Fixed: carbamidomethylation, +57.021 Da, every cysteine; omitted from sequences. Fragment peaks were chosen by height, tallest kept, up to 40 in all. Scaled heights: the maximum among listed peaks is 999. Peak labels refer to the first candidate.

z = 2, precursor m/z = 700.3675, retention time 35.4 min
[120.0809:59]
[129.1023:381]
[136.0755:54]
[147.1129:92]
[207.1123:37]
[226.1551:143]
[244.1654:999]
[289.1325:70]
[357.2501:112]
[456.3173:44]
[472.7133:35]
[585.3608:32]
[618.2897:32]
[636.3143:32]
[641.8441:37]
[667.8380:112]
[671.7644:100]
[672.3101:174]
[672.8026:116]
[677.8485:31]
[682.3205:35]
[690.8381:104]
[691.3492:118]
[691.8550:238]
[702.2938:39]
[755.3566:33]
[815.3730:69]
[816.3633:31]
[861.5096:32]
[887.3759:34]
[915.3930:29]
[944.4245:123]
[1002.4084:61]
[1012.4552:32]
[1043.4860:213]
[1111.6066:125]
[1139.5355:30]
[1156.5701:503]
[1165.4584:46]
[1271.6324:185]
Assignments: 147.1129 is y1, 244.1654 is y2, 357.2501 is y3, 456.3173 is y4, 585.3608 is y5, 861.5096 is y7, 1111.6066 is y9, 1271.6324 is y10, 636.3143 is y10++, 289.1325 is b2, 702.2938 is b5, 815.3730 is b6, 944.4245 is b7, 472.7133 is b7++, 1043.4860 is b8, 1156.5701 is b9, 129.1023 is y1-H2O, 226.1551 is y2-H2O, 1139.5355 is b9-NH3, 691.8550 is parent-NH3++, 136.0755 is imm Y
Top hit: KCSYYIEVLPK
ID confidence: almost certain
Modifications: only the fixed ones; Molecular formula: C65H102N14O18S; Precursor mass error: -0.9 ppm; Intensity explained: 74%; Precursor neutral mass: 1398.720 Da; Residues the ladder does not order: S3-Y4

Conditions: The sample: run type: standard. Fragmentation used: HCD. The sample consists of synthetic peptides.